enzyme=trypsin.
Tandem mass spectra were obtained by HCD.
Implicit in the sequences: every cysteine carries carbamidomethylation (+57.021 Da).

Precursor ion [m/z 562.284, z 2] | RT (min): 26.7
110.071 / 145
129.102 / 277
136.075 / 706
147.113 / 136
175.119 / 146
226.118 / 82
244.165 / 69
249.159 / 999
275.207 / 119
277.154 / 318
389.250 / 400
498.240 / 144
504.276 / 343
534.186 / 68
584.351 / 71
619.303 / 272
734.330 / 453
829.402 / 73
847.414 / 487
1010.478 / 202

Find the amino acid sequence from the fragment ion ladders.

The precursor has m/z 562.284 and charge 2+, which gives a neutral mass of 1122.553 Da.

The y-ion series, read from the C-terminus, with a start of 19.018 (water plus a proton):
y1 147.113: +128.095 = K
y2 275.207: +128.094 = K
y3 389.250: +114.043 = N
y4 504.276: +115.026 = maybe D
y5 619.303: +115.027 = D
y6 734.330: +115.027 = D
y7 847.414: +113.084 = L/I
y8 1010.478: +163.064 = Y
Remaining mass between the last y ion and MH+: 113.08 = L/I

That gives LYLDD[115.026]NKK; these steps do not settle the rest. L is written for L/I.

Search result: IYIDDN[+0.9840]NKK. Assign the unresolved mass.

N[+0.9840] weighs 115.027, for the gap of 115.026.
The whole peptide comes to 1122.556 Da, against 1122.553 measured.

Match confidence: good
Could also be: IYIDDNN[+0.9840]KK (speculative)
Identified fragments for the leading candidate: 249.159 -> a2 | 136.075 -> Y immonium | 847.414 -> y7 | 734.330 -> y6 | 389.250 -> y3 | 504.276 -> y4 | 277.154 -> b2 | 129.102 -> y1-H2O | 619.303 -> y5 | 1010.478 -> y8 | 147.113 -> y1 | 275.207 -> y2 | 829.402 -> y7-H2O